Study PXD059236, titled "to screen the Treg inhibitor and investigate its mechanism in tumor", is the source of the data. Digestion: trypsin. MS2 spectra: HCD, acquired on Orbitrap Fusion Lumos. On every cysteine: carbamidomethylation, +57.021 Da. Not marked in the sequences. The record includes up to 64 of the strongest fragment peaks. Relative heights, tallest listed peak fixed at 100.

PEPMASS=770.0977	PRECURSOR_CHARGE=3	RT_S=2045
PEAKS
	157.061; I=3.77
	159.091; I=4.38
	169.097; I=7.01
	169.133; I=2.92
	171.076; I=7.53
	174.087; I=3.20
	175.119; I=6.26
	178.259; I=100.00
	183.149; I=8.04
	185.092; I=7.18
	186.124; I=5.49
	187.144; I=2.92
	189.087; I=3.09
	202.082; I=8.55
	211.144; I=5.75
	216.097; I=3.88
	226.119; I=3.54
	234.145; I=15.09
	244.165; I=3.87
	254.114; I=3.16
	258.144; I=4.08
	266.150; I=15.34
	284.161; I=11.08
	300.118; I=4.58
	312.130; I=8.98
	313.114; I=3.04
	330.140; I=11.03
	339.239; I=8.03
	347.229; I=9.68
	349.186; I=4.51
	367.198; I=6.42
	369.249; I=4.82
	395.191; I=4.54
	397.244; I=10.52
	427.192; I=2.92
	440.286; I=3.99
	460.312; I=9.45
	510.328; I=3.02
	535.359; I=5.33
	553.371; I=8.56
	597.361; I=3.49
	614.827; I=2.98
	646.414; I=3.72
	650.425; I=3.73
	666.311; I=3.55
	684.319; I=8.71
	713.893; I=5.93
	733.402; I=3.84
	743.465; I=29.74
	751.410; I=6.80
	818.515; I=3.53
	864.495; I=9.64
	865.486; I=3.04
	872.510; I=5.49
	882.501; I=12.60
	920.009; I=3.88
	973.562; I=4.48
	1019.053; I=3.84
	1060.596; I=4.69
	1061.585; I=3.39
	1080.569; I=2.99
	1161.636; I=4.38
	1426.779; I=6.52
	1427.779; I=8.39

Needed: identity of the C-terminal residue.
Lysine, K.

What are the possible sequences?
NSQPIKTLPPATSTEPSVILSK (prob. 99%)

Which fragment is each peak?
ion	m/z
y2	234.145
y3	347.229
y4	460.312
y6	646.414
y7	743.465
y8	872.510
y9	973.562
y10	1060.596
y11	1161.636
y14	1426.779
y14^2	713.893
b2	202.082
b3	330.140
b4	427.192
b8	882.501
b3-18	312.130
b3-17	313.114
b7-18	751.410
b8-18	864.495
b8-17	865.486
a2	174.087
int(PPA)	266.150
int(PSV)	284.161
int(PIK)	339.239
int(PPAT)	367.198
int(PSVI)	397.244
int(PIKT)	440.286
int(PSVIL)	510.328
int(PIKTL)	553.371
int(PSVILS)	597.361
int(PIKTLP)	650.425
y14 13C	1427.779

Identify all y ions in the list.
y2, y3, y4, y6, y7, y8, y9, y10, y11 and y14.

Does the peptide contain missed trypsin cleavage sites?
The missed-cleavage count is 1, with no cut after K6.